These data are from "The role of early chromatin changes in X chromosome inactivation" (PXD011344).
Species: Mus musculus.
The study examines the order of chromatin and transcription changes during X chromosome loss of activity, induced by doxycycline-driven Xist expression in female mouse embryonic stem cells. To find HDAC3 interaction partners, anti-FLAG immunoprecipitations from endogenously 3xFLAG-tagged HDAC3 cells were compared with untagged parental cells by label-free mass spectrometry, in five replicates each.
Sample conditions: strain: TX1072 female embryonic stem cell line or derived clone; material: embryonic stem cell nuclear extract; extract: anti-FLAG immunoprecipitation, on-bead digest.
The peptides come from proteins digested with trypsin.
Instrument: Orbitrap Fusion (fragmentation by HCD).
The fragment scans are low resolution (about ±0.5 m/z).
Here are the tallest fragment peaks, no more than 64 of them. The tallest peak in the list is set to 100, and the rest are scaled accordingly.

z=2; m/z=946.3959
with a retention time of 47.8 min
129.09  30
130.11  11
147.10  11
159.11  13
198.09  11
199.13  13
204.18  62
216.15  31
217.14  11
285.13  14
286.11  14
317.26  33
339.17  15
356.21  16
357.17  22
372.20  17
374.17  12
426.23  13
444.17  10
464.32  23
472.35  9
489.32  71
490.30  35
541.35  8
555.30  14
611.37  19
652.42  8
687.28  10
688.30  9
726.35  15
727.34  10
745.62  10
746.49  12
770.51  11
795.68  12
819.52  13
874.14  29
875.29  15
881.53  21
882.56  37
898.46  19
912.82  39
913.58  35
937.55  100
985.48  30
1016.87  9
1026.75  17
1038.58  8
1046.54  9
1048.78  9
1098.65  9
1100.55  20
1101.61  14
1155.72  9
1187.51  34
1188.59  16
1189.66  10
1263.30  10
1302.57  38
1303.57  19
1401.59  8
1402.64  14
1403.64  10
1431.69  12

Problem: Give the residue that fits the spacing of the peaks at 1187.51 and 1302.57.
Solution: Measured gap 115.06 versus residue mass 115.03: a match to aspartate (D).

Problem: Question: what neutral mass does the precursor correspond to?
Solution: It is 1890.777 Da, since (m/z − 1.00728) × 2 gives that value.

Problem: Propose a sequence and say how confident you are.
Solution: QSSASEDSDSGDDFFIGK
Confidence: confident

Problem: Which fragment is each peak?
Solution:
- y_1, 147.10
- y_2, 204.18
- y_3, 317.26
- y_4, 464.32
- y_5, 611.37
- y_6, 726.35
- y_8, 898.46
- y_9, 985.48
- y_10, 1100.55
- y_11, 1187.51
- y_12, 1302.57
- y_13, 1431.69
- y_17²⁺, 882.56
- b_2, 216.15
- b_4, 374.17
- y_1-H2O, 129.09
- y_8-NH3, 881.53
- b_2-H2O, 198.09
- b_2-NH3, 199.13
- b_3-H2O, 285.13
- b_3-NH3, 286.11
- b_4-H2O, 356.21
- b_4-NH3, 357.17
- b_5-NH3, 444.17
- b_7-H2O, 687.28
- precursor-H2O²⁺, 937.55
- y_10 13C, 1101.61
- y_11 13C, 1188.59
- y_12 13C, 1303.57

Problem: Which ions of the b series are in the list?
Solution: b2 and b4.